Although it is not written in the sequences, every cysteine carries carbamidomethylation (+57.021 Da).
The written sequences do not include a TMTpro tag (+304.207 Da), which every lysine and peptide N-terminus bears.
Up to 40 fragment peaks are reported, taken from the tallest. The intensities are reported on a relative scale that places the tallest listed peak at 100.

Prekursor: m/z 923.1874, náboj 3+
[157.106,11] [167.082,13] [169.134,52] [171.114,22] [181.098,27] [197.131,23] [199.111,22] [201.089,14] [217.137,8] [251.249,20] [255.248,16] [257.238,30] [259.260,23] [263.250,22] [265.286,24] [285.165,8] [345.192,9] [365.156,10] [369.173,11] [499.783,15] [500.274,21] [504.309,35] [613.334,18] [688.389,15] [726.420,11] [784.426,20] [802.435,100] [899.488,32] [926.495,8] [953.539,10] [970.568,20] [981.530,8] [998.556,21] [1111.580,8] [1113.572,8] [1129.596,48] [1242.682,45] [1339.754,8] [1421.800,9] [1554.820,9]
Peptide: AQPSNPVMLPTMIGLLAEAGVQLL (prob. 90%)
Formula: C118[13C]7H212N28[15N]2O35S2 | Theoretical neutral mass: 2766.5348 Da | Error: +2.0 ppm | Intensity explained: 47% | Cleavages seen: 7 of 23 | From protein: D-3-phosphoglycerate dehydrogenase (Phgdh, G3HP75) | Protein positions: 470-493 | Protein's organism: Cricetulus griseus | Measured neutral mass: 2766.540 Da | Cleavage: one end was not made by the enzyme
Peak annotations: b(5) 802.44 | b(8) 1129.60 | b(9) 1242.68 | b(2) 504.31 | b(6) 899.49 | int IG 171.11 | b(7) 998.56 | b(5)-H2O 784.43 | a(7) 970.57 | int PTMIGL 613.33 | b(4) 688.39 | b(7)-NH3 981.53 | b(8)-H2O 1111.58

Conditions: The sample comes from Cricetulus griseus. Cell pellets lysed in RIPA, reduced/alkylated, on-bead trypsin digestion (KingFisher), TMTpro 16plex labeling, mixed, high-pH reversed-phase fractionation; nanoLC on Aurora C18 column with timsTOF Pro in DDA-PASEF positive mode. Conditions of this sample: run type: fraction series; strain: CHO-K1 GS; material: cells; extract: tryptic peptides, high pH reversed-phase fraction; fraction: fraction 4. Proteins were cut into peptides with trypsin. Instrument: timsTOF Pro.